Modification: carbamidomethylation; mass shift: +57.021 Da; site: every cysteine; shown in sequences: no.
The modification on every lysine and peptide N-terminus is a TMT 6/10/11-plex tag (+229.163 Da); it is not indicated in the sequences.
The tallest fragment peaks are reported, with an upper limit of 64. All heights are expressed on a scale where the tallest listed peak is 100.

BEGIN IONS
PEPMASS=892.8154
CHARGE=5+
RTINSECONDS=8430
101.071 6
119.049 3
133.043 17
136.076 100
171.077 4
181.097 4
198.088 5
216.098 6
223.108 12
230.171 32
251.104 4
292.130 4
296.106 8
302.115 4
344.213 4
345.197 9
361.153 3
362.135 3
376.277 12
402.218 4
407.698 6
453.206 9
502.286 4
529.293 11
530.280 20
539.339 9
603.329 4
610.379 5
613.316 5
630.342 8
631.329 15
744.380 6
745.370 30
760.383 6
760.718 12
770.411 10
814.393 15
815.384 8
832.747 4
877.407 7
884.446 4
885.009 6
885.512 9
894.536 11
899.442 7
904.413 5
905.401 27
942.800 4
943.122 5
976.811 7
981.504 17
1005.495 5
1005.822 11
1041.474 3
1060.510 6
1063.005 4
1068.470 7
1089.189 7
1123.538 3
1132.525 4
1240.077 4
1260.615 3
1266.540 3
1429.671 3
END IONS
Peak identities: 376.277 = y1, 539.339 = y2, 610.379 = y3, 770.411 = y4, 884.446 = y5, 981.504 = y6, 760.383 = y15(3+), 942.800 = y20(3+), 1005.495 = y22(3+), 345.197 = b1, 402.218 = b2, 530.280 = b3, 631.329 = b4, 745.370 = b5, 905.401 = b6, 1068.470 = b7, 613.316 = b4-H2O, 1266.540 = b9-NH3, 502.286 = a3, 603.329 = a4, 877.407 = a6, 198.088 = TN-H2O internal, 216.098 = TN internal, 223.108 = SY-CO internal, 251.104 = SY internal, 292.130 = YQ internal, 101.071 = imm. Q, 133.043 = imm. C(cam), 136.076 = imm. Y, 230.171 = intact tag, 760.718 = y15(3+) M+1, 1005.822 = y22(3+) M+1
First choice: N[Deamidated]GQTNCYQSYSTMSITDCRETGSSKYPNCAYK (probable)
Molecular formula: C178[13C]12H294N47[15N]3O65S4
Error: -0.6 ppm
Share of listed intensity explained: 69%
Bond coverage: 16 of 31
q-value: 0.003
Protein: Ribonuclease pancreatic (RNASE1, P61823)
Protein positions: 93-124
Neutral mass: 4459.041 Da
Residues the ladder does not order: Q8-Y10, S11-T12, M13-D17, C18-Y26

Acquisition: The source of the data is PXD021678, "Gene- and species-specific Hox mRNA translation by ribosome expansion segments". Species of origin: Mus musculus. The sample: strain: C3H/10T1/2; material: cell lysate; extract: 4xS1m aptamer RNA pulldown, RNase A eluate. Digestion enzyme: trypsin. The instrument in this experiment was LTQ Orbitrap Elite; ions were fragmented by HCD.